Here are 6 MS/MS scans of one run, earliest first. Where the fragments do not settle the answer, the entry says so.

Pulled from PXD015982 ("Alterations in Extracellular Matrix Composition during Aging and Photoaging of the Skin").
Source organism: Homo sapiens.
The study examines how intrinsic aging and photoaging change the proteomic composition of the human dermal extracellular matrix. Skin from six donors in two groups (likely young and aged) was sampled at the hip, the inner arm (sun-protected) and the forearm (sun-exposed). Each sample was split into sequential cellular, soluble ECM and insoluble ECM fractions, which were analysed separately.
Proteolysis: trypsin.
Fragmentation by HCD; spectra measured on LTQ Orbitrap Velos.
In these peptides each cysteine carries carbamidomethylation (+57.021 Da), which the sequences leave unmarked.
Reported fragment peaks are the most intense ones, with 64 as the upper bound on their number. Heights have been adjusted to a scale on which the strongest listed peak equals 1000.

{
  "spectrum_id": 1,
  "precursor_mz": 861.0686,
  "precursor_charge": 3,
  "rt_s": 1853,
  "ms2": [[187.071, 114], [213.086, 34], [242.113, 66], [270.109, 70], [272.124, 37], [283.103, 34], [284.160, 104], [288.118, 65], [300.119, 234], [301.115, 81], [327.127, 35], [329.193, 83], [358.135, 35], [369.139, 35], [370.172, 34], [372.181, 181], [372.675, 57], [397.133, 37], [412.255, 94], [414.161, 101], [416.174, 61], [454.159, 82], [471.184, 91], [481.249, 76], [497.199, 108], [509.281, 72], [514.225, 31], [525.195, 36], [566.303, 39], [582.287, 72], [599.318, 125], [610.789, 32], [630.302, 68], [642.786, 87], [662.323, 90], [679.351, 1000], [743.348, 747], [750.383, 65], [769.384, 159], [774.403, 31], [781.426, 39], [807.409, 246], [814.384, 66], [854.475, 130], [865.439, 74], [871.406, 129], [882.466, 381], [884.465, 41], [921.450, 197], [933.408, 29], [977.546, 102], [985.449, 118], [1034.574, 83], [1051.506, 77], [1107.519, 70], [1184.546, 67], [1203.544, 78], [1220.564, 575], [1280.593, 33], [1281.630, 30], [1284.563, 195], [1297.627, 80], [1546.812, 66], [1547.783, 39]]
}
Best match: GETGAP(+15.99)GLKGENGLP(+15.99)GENGAP(+15.99)GPM(+15.99)GPR [unlikely, 25%]; or GETGAP(+15.99)GLKGENGLP(+15.99)GENGAP(+15.99)GP(+15.99)MGPR [unlikely, 10%]
Marked peaks (top candidate): b2 187.071; int(GAP(+15.99)) 242.113; b3-H2O 270.109; int(GEN-H2O) 283.103; int(P(+15.99)GL) 284.160; b3 288.118; int(P(+15.99)GE) 300.119; int(GEN) 301.115; b4-H2O 327.127; y3 329.193; int(GENG) 358.135; y7 2+ 372.181; int(P(+15.99)GLK) 412.255; int(P(+15.99)GEN) 414.161; b5 416.174; int(P(+15.99)GENG) 471.184; y5-CH4SO 509.281; y6-CH4SO 566.303; y6 630.302; y13 2+ 642.786; y7-CH4SO 679.351; y7 743.348; y8-CH4SO 750.383; y9-CH4SO 807.409; y8 814.384; y9 871.406; y10-CH4SO 921.450; y10 985.449; y12-CH4SO 1107.519; b13 1184.546; y13-CH4SO 1220.564; b14-NH3 1280.593; y13 1284.563; b14 1297.627

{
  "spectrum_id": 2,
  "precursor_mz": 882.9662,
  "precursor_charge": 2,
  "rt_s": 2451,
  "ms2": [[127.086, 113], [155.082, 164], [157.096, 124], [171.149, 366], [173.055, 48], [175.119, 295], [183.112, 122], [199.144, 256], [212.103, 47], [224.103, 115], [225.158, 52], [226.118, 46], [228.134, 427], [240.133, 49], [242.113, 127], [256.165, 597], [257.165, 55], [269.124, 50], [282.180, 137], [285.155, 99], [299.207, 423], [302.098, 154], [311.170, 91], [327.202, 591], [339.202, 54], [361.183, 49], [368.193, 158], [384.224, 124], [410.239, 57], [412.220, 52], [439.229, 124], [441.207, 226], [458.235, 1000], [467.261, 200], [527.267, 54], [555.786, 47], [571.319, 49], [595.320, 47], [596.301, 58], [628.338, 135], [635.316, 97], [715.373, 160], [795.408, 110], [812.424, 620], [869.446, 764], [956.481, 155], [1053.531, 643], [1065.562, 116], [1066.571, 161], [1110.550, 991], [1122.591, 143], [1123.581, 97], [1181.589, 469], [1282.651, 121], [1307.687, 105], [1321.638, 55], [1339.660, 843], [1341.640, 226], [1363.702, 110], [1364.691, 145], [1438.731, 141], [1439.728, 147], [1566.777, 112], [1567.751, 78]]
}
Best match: VVGAVGTAGPSGPSGLPGER [confident, 99%]
Matched intensity: 79%
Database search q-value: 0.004
Protein: Collagen alpha-2(I) chain (COL1A2, P08123)
Marked peaks: int(GP-CO) 127.086; int(GP) 155.082; int(VG) 157.096; a2 171.149; y1 175.119; b2 199.144; int(GPS-H2O) 224.103; int(AGP) 226.118; int(VGA) 228.134; int(GPS) 242.113; b3 256.165; int(GAVG) 285.155; a4 299.207; b4 327.202; y3 361.183; y4-NH3 441.207; y4 458.235; y11 2+ 527.267; y12 2+ 555.786; y5 571.319; y6 628.338; y7 715.373; y8-NH3 795.408; y8 812.424; y9 869.446; y10 956.481; y11 1053.531; y12 1110.550; y13 1181.589; y14 1282.651; b16 1307.687; y15-H2O 1321.638; y15 1339.660; y16 1438.731; y16 iso1 1439.728; y18 1566.777

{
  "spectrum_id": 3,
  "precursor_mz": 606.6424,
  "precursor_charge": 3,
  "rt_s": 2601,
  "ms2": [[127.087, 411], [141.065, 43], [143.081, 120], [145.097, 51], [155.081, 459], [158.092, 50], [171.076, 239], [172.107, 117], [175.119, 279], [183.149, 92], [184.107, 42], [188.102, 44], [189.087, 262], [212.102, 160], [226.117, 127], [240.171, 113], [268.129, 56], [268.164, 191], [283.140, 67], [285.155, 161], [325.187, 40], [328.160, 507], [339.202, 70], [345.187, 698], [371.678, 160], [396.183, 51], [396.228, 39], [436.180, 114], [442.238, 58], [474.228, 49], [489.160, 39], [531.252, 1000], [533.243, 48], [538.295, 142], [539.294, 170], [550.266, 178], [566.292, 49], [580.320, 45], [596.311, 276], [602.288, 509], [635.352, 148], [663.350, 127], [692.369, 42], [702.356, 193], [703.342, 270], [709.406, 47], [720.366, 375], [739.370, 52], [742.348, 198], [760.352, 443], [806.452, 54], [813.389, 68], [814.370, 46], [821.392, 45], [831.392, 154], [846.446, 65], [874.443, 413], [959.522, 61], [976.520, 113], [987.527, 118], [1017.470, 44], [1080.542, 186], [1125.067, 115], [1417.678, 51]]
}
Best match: GPP(+15.99)GPQGLPGLAGTAGEP(+15.99)GR [likely, 65%]; or GP(+15.99)PGPQGLPGLAGTAGEP(+15.99)GR [unlikely, 5%]
Marked peaks (top candidate): a2 127.087; int(P(+15.99)G-CO) 143.081; b2 155.081; y1-NH3 158.092; int(P(+15.99)G) 171.076; y1 175.119; int(PQ) 226.117; b3 268.129; int(GLP) 268.164; int(GPQ) 283.140; int(GLPG) 325.187; y3-NH3 328.160; int(PGLA) 339.202; y3 345.187; y8-H2O 2+ 371.678; y4 474.228; y5 531.252; b6 550.266; int(P(+15.99)GPQGL) 566.292; y6 602.288; a8 692.369; b8-H2O 702.356; y7 703.342; b8 720.366; y8-H2O 742.348; y8 760.352; y9-H2O 813.389; y9-NH3 814.370; y9 831.392; a10 846.446; b10 874.443; b11 987.527; y12-H2O 1080.542

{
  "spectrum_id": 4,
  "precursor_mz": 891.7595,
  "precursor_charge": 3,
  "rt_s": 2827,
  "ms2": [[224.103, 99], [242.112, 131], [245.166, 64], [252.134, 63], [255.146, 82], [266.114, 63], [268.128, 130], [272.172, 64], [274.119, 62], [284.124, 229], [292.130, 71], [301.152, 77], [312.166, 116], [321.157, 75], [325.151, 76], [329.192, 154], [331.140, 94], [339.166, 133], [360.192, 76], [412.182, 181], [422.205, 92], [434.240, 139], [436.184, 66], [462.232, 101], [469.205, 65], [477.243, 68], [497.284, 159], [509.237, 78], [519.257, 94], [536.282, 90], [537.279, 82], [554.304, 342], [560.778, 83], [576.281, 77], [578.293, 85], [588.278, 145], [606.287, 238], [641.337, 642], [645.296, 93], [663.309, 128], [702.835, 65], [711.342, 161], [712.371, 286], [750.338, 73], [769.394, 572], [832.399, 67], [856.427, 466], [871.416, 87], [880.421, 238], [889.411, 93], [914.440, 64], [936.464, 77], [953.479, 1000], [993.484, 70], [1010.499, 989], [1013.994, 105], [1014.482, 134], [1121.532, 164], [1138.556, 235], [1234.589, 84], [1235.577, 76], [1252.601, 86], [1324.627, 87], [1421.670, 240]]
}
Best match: not identified

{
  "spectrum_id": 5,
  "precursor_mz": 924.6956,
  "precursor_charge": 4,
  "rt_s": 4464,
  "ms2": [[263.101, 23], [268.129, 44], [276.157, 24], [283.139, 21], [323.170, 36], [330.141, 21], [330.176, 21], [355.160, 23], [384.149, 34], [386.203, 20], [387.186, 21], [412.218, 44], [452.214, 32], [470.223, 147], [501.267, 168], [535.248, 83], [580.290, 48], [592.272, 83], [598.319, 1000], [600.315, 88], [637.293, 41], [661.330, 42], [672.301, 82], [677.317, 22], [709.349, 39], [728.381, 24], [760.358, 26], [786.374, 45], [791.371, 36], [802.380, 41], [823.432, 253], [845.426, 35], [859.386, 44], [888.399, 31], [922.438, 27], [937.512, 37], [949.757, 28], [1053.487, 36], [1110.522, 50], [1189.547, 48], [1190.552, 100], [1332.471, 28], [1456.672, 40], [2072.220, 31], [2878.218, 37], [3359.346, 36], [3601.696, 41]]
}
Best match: TGDAGPVGPP(+15.99)GP(+15.99)PGP(+15.99)PGPPGPPSAGFDFSFLPQPPQEK [unlikely, 30%]
Marked peaks: int(FD) 263.101; int(GPP(+15.99)) 268.129; y2 276.157; int(PQP) 323.170; int(PQE) 355.160; b5-H2O 384.149; y3-H2O 386.203; y3-NH3 387.186; y7 2+ 412.218; int(PPQE) 452.214; y4 501.267; int(PP(+15.99)GP(+15.99)PG) 535.248; y5 598.319; b8-H2O 637.293; y6-NH3 709.349; y7 823.432; y15-H2O 2+ 845.426; b11 922.438; b14 1189.547; b17 1456.672

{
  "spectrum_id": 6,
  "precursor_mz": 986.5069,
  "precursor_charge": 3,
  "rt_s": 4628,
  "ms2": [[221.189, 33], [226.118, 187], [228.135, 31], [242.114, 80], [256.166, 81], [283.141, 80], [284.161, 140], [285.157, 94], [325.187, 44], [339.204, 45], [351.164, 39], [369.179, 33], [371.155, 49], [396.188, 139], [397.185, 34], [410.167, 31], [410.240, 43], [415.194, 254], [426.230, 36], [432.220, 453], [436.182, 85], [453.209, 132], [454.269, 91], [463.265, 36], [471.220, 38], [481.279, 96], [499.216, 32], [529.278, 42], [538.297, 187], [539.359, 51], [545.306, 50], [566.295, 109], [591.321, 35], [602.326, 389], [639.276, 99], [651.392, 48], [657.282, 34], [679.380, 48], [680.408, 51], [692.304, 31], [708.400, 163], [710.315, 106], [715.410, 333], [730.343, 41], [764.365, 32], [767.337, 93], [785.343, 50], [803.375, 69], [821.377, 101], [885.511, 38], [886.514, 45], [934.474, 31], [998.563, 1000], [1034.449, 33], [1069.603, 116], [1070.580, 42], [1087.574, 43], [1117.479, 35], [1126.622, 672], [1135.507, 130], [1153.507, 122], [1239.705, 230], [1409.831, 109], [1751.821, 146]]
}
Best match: GPSGEAGTAGPP(+15.99)GTP(+15.99)GPQGLLGAP(+15.99)GILGLP(+15.99)GSR [unlikely, 35%]
Marked peaks: int(PQ) 226.118; b3 242.114; int(GPQ) 283.141; int(P(+15.99)GI) 284.161; int(PP(+15.99)GT) 369.179; int(PSGE) 371.155; int(P(+15.99)GPQ) 396.188; b5-H2O 410.167; y4-NH3 415.194; y4 432.220; int(P(+15.99)GPQG) 453.209; int(P(+15.99)GILG) 454.269; a6 471.220; b6 499.216; y5 545.306; int(P(+15.99)GPQGL) 566.295; y6 602.326; b8-H2O 639.276; b8 657.282; b9-H2O 710.315; y7 715.410; b10-H2O 767.337; b10 785.343; y9 885.511; y10 998.563; b13-H2O 1034.449; y11 1069.603; y12 1126.622; b14-H2O 1135.507; b14 1153.507; y13 1239.705